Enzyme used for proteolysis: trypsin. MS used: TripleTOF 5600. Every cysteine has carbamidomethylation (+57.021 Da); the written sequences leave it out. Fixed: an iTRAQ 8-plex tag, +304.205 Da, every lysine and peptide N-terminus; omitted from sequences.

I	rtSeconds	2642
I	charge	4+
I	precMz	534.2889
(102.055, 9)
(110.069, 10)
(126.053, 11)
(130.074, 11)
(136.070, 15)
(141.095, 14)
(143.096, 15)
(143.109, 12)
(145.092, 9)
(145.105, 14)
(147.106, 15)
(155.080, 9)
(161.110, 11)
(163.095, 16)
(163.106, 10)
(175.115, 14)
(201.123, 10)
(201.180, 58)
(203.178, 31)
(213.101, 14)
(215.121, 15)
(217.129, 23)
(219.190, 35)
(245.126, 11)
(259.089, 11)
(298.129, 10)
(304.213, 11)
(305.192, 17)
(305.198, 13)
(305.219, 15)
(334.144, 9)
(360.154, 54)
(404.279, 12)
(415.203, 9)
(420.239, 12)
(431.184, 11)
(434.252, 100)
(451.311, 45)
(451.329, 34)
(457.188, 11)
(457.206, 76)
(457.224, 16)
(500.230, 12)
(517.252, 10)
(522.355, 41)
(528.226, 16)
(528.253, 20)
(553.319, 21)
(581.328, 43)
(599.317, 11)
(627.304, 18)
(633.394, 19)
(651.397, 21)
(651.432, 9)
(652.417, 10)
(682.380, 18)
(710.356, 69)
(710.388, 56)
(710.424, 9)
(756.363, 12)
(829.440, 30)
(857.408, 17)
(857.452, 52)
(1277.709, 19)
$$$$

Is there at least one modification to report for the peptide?
No modifications to list.

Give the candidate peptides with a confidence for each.
EFEFPPFDAVEAK (0.99)

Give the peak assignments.
- 434.252: b1
- 457.206: internal PPFD
- 710.356: b3
- 360.154: internal PFD
- 451.311: y1
- 581.328: b2
- 522.355: y2
- 651.397: y3
- 553.319: a2
- 1277.709: y9
- 633.394: y3-H2O
- 682.380: a3
- 102.055: Imm-E

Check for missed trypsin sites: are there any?
Zero missed sites.

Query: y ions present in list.
y1, y2, y3 and y9.